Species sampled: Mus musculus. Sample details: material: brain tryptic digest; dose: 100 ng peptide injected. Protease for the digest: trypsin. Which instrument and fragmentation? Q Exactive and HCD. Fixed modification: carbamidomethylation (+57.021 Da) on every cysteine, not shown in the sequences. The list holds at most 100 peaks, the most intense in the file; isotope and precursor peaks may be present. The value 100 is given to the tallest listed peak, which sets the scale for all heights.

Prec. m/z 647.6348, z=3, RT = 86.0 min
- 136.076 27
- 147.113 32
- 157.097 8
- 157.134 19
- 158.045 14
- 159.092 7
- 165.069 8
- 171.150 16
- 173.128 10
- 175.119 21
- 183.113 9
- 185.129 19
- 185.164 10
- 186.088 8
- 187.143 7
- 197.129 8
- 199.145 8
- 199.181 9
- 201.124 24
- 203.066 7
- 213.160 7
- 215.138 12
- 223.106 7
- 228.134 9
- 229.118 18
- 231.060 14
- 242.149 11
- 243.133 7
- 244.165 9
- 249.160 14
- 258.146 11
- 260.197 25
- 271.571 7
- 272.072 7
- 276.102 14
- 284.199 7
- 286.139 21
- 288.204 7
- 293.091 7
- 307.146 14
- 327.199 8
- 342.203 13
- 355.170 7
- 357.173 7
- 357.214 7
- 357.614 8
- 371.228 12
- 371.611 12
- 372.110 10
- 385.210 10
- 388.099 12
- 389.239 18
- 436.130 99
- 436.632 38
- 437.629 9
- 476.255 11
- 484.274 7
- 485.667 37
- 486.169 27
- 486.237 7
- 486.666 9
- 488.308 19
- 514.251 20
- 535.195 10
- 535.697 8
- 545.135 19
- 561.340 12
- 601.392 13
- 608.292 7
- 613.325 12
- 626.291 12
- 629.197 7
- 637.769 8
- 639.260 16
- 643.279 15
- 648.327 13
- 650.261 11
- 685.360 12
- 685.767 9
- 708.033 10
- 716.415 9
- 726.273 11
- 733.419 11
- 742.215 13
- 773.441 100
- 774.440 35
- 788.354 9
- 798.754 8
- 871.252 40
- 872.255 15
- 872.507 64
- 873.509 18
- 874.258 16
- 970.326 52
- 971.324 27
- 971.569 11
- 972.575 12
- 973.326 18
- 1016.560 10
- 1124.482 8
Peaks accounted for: 147.113 -> y(1) | 260.197 -> y(2) | 389.239 -> y(3) | 488.308 -> y(4) | 601.392 -> y(5) | 716.415 -> y(6) | 773.441 -> y(7) | 872.507 -> y(8) | 971.569 -> y(9) | 276.102 -> b(2) | 871.252 -> b(7) | 371.228 -> y(3)-H2O | 286.139 -> GDL internal | 342.203 -> LVE internal | 385.210 -> VGDL internal | 774.440 -> y(7) iso1 | 872.255 -> b(7) iso1 | 873.509 -> y(8) iso1 | 972.575 -> y(9) iso1
Call: M(+15.99)QVNAEEVVVGDLVEIK with an iron(III) ion in place of three protons (+52.911 Da) (unlocalised)
Confidence: fairly high
From protein: Sodium/potassium-transporting ATPase subunit alpha-3 (Atp1a3, Q6PIC6); Organism: Mus musculus